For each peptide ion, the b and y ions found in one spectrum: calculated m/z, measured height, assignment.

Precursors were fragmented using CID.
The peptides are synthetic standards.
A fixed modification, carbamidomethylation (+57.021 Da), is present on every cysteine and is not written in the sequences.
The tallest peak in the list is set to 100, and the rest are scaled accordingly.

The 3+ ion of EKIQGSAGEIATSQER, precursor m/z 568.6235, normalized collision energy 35
175.12 (3) [y1] | 258.14 (3) [b2] | 304.16 (8) [y2] | 310.65 (8) [y5^2+] | 346.17 (6) [y6^2+]
371.23 (8) [b3] | 402.71 (14) [y7^2+] | 432.22 (22) [y3] | 450.72 (14) [b9^2+] | 467.24 (8) [y8^2+]
499.29 (11) [b4] | 507.27 (64) [b10^2+] | 519.25 (58) [y4] | 531.26 (6) [y10^2+] | 542.79 (100) [b11^2+]
593.31 (36) [b12^2+] | 603.29 (8) [y12^2+] | 620.30 (94) [y5] | 636.83 (17) [b13^2+] | 643.34 (6) [b6]
667.32 (6) [y13^2+] | 691.34 (72) [y6] | 700.85 (14) [b14^2+] | 714.38 (14) [b7] | 723.86 (3) [y14^2+]
765.38 (11) [b15^2+] | 787.91 (6) [y15^2+] | 804.42 (11) [y7] | 900.44 (25) [b9] | 990.49 (3) [y9]
1013.53 (8) [b10] | 1084.56 (3) [b11]

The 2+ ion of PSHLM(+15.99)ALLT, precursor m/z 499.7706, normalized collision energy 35
185.09 (1) [b2] | 233.15 (12) [y2] | 327.16 (3) [b6^2+] | 346.23 (1) [y3] | 383.70 (45) [b7^2+]
407.73 (1) [y7^2+] | 417.27 (5) [y4] | 435.24 (3) [b4] | 440.24 (100) [b8^2+] | 564.31 (2) [y5]
582.27 (8) [b5] | 653.31 (8) [b6] | 766.39 (49) [b7] | 879.48 (19) [b8]

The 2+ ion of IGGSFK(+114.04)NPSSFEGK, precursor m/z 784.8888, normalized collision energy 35
315.17 (5) [b4] | 333.18 (4) [y3] | 462.23 (3) [b5] | 480.25 (11) [y4] | 554.28 (5) [y9^2+]
567.28 (15) [y5] | 618.80 (3) [b11^2+] | 627.81 (16) [y10^2+] | 654.31 (9) [y6] | 671.33 (12) [y11^2+]
699.84 (24) [y12^2+] | 704.37 (39) [b6] | 711.84 (1) [b13^2+] | 728.35 (41) [y13^2+] | 751.36 (100) [y7]
818.42 (36) [b7] | 865.41 (71) [y8] | 915.47 (3) [b8] | 1002.50 (8) [b9] | 1089.53 (9) [b10]
1107.54 (29) [y9] | 1236.60 (7) [b11] | 1254.61 (7) [y10] | 1365.64 (15) [b12] | 1422.66 (3) [b13]

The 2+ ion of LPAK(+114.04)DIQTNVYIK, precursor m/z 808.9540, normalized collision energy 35
260.20 (4) [y2] | 376.72 (1) [b6^2+] | 423.26 (14) [y3] | 522.33 (4) [y4] | 524.32 (10) [b4]
548.29 (2) [b9^2+] | 597.83 (6) [b10^2+] | 636.37 (6) [y5] | 639.35 (12) [b5] | 668.37 (13) [y10^2+]
679.36 (4) [b11^2+] | 703.89 (13) [y11^2+] | 735.90 (4) [b12^2+] | 737.42 (13) [y6] | 752.43 (100) [b6]
865.48 (13) [y7] | 880.49 (8) [b7] | 978.56 (14) [y8] | 981.54 (4) [b8] | 1093.59 (28) [y9]
1095.58 (3) [b9] | 1194.65 (13) [b10] | 1335.73 (6) [y10] | 1357.71 (8) [b11] | 1406.76 (6) [y11]
1470.80 (7) [b12]

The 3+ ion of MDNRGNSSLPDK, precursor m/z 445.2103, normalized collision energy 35
147.11 (1) [y1] | 247.07 (6) [b2] | 323.67 (2) [y6^2+] | 344.65 (5) [b6^2+] | 359.19 (21) [y3]
388.16 (4) [b7^2+] | 409.21 (4) [y8^2+] | 431.68 (2) [b8^2+] | 472.28 (9) [y4] | 487.26 (1) [y9^2+]
488.22 (2) [b9^2+] | 544.28 (22) [y10^2+] | 559.31 (8) [y5] | 594.26 (7) [b11^2+] | 601.79 (100) [y11^2+]
646.34 (7) [y6] | 688.28 (2) [b6] | 975.43 (2) [b9]

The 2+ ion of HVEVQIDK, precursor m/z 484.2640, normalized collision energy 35
147.11 (5) [y1] | 233.13 (7) [b4^2+] | 237.13 (36) [b2] | 262.14 (14) [y2] | 297.16 (1) [b5^2+]
366.18 (4) [b3] | 375.22 (7) [y3] | 465.25 (11) [b4] | 503.28 (8) [y4] | 593.30 (17) [b5]
602.35 (13) [y5] | 706.39 (16) [b6] | 731.39 (100) [y6] | 821.42 (27) [b7] | 830.46 (39) [y7]

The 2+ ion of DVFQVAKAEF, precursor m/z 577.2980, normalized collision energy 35
166.09 (8) [y1] | 295.13 (2) [y2] | 332.69 (2) [y6^2+] | 362.17 (6) [b3] | 366.17 (10) [y3]
394.72 (8) [b7^2+] | 430.24 (4) [b8^2+] | 470.25 (34) [y8^2+] | 490.23 (8) [b4] | 494.26 (75) [y4]
519.78 (3) [y9^2+] | 565.30 (40) [y5] | 589.30 (11) [b5] | 660.34 (19) [b6] | 664.37 (9) [y6]
788.43 (10) [b7] | 792.43 (13) [y7] | 859.47 (39) [b8] | 939.49 (12) [y8] | 988.51 (100) [b9]

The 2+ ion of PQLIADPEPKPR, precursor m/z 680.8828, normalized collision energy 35
226.12 (10) [b2] | 272.17 (2) [y2] | 339.20 (14) [b3] | 452.29 (8) [b4] | 497.32 (31) [y4]
523.32 (5) [b5] | 568.33 (5) [y10^2+] | 626.36 (2) [y5] | 632.36 (3) [y11^2+] | 638.35 (62) [b6]
723.41 (100) [y6] | 838.44 (10) [y7] | 864.45 (13) [b8] | 909.48 (19) [y8] | 1022.56 (14) [y9]
1089.59 (3) [b10] | 1135.65 (14) [y10]

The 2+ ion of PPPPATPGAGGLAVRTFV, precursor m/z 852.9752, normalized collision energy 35
572.83 (3) [y12^2+] | 707.40 (2) [y15^2+] | 755.92 (100) [y16^2+] | 794.44 (2) [b17^2+] | 804.45 (42) [y17^2+]
843.44 (1) [b10] | 919.54 (2) [y9] | 1144.65 (16) [y12] | 1245.69 (2) [y13] | 1316.73 (1) [y14]
1413.78 (4) [y15] | 1510.84 (8) [y16]

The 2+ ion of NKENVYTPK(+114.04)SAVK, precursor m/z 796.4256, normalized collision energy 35
243.15 (9) [b2] | 246.18 (1) [y2] | 317.22 (5) [y3] | 372.19 (14) [b3] | 404.25 (11) [y4]
422.75 (1) [y7^2+] | 425.21 (3) [b7^2+] | 473.74 (1) [b8^2+] | 486.23 (7) [b4] | 585.30 (34) [b5]
594.80 (7) [b9^2+] | 610.84 (5) [y10^2+] | 673.84 (6) [b11^2+] | 675.36 (6) [y11^2+] | 723.37 (9) [b12^2+]
739.40 (49) [y12^2+] | 743.44 (92) [y6] | 748.36 (46) [b6] | 844.49 (40) [y7] | 849.41 (91) [b7]
946.46 (2) [b8] | 1007.55 (100) [y8] | 1106.62 (22) [y9] | 1188.60 (6) [b9] | 1220.66 (45) [y10]
1275.63 (6) [b10] | 1346.67 (8) [b11] | 1349.71 (37) [y11] | 1445.74 (16) [b12]